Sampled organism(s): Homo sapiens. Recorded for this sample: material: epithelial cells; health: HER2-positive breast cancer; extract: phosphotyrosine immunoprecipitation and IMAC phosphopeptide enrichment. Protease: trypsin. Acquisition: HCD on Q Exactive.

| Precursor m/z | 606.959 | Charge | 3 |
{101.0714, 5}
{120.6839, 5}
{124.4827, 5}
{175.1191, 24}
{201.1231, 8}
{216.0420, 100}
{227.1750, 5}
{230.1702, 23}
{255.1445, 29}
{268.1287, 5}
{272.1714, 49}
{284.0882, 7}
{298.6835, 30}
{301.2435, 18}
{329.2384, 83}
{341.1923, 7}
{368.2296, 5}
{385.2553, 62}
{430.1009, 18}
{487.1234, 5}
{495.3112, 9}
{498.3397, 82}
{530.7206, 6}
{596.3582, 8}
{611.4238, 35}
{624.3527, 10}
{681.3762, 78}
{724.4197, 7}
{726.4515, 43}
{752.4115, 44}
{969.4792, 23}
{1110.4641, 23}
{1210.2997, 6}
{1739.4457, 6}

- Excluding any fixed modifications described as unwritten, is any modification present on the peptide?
  Yes - a TMT 6/10/11-plex tag on the N-terminus, phosphorylation on S3 and phosphorylation on Y7.

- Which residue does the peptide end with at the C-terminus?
  The residue is arginine (R).

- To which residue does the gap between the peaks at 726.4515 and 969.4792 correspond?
  Here the gap is 243.0277, a match for tyrosine (Y) with phosphorylation with its residue mass of 243.0297.

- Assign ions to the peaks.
  216.04 immonium Y(ph), 329.24 b(1), 498.34 y(4), 681.38 b(5)-98, 385.26 y(3), 272.17 y(2), 752.41 b(6)-98, 726.45 y(6), 611.42 y(5), 255.14 y(2)-17, 175.12 y(1), 969.48 y(7), 230.17 cleaved tag, 1110.46 b(8)-98, 301.24 a(1), 430.10 int(AY(ph)D), 624.35 b(4)-98, 495.31 b(3)-98, 487.12 int(GAY(ph)D), 227.18 int(II), 368.23 y(3)-17

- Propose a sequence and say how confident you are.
  1) (tmt)-VPS(ph)EGAY(ph)DIILPR 0.99

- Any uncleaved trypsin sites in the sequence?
  No site was missed.

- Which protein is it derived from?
  G-protein coupled receptor family C group 5 member C (GPRC5C, Q9NQ84), residues 381 to 393.

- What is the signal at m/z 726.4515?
  The m/z 726.4515 peak is y(6), meaning the last 6 residues (DIILPR), charge 1+.

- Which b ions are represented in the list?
  b1.